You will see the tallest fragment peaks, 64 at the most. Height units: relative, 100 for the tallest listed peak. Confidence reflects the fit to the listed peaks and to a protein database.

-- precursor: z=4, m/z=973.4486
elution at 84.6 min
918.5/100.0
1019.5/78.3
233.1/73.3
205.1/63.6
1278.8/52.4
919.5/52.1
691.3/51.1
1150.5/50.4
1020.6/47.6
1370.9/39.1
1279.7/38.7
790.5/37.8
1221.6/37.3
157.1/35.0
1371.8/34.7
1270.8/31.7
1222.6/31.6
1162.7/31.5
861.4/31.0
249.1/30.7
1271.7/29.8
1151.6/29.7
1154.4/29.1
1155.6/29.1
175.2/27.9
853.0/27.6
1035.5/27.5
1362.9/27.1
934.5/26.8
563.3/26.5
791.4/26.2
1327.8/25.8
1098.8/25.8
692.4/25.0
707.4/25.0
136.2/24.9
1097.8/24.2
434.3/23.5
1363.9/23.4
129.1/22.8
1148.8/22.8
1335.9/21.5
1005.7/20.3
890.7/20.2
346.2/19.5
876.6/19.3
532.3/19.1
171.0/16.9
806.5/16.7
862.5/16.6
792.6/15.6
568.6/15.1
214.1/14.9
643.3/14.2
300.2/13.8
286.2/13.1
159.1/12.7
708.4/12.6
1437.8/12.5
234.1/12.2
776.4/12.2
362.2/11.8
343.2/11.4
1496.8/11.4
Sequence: TMIGEPMN(deam)FVHLTHIGSGEM(ox)GAGDGLAMTGAVQEQMR (prob. 50%); TMIGEPM(ox)N(deam)FVHLTHIGSGEMGAGDGLAMTGAVQEQMR (prob. 25%); TMIGEPMNFVHLTHIGSGEM(ox)GAGDGLAMTGAVQEQMR selected as M+1 (prob. 10%)
From protein: CDC42 small effector protein 1 (CDC42SE1, Q9NRR8)
Peak labels, taking the likeliest candidate: 157.1 = y1-18, 175.2 = y1, 205.1 = a2, 233.1 = b2, 346.2 = b3, 434.3 = y3, 532.3 = b5, 563.3 = y4, 691.3 = y5, 692.4 = y5 13C, 790.5 = y6, 861.4 = y7, 862.5 = y7 13C, 890.7 = b16^2 or b26^3, 918.5 = y8, 919.5 = y8 13C, 1019.5 = y9, 1020.6 = y9 13C, 1150.5 = y10, 1151.6 = y10 13C, 1221.6 = y11, 1222.6 = y11 13C, 1278.8 = b25^2, 1335.9 = b26^2, 1370.9 = b27^2

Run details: Sample species: Homo sapiens. Experimental condition: strain: HEK; material: cell lysate; extract: GFP-Trap immunoprecipitation, on-bead trypsin/LysC digest; time: 2 days after transfection. For digestion, trypsin was used. Fragmentation was carried out by HCD, with Orbitrap Fusion as the instrument. Fragments were measured at unit resolution, so match them within 0.5 m/z.